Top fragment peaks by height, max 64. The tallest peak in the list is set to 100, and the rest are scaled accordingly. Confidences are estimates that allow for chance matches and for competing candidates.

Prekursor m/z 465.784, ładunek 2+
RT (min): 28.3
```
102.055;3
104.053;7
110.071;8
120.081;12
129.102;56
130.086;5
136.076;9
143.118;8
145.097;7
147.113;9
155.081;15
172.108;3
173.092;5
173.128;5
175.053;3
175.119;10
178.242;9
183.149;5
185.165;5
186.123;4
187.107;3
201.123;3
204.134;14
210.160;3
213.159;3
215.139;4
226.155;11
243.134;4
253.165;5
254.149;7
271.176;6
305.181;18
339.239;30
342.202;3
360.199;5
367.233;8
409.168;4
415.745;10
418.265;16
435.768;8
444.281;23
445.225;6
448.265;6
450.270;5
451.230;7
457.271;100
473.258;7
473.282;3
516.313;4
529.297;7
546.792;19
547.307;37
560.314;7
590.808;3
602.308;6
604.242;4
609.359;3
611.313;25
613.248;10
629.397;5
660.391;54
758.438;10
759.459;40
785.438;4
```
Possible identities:
1) [Carbamyl]-KVLELTGK, 90%
Formula: C41H75N11O13
Bond coverage: 7 of 7
Protein match: Glutamine amidotransferase-like class 1 domain-containing protein 3, mitochondrial (GATD3, P0DPI2)
Position in protein: 261-268
Observed mass: 929.553 Da
Stretches of unproven order: none
Annotated peaks: [(102.055, "immonium E"), (129.102, "y1-H2O"), (130.086, "y1-NH3"), (147.113, "y1"), (172.108, "b1"), (185.165, "int VL-CO"), (186.123, "y2-H2O"), (187.107, "y2-NH3"), (201.123, "y4-NH3++"), (204.134, "y2"), (213.159, "int VL"), (215.139, "int LT"), (243.134, "int LE"), (253.165, "b2-H2O"), (254.149, "b2-NH3"), (271.176, "b2"), (305.181, "y3"), (342.202, "int VLE"), (367.233, "b3-NH3"), (418.265, "y4"), (457.271, "prec-NH3++"), (529.297, "y5-H2O"), (547.307, "y5"), (609.359, "b5-NH3"), (660.391, "y6"), (759.459, "y7")]

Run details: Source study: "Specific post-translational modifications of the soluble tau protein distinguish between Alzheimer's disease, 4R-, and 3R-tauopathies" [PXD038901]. Taxon: Homo sapiens. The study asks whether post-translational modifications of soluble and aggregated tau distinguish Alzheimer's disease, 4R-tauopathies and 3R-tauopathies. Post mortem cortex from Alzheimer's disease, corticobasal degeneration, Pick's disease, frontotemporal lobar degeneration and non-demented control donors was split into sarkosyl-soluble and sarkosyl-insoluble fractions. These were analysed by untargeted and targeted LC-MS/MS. Conditions of this sample: material: post mortem brain cortex. The protease used was trypsin. Instrument: Orbitrap Fusion Lumos, HCD.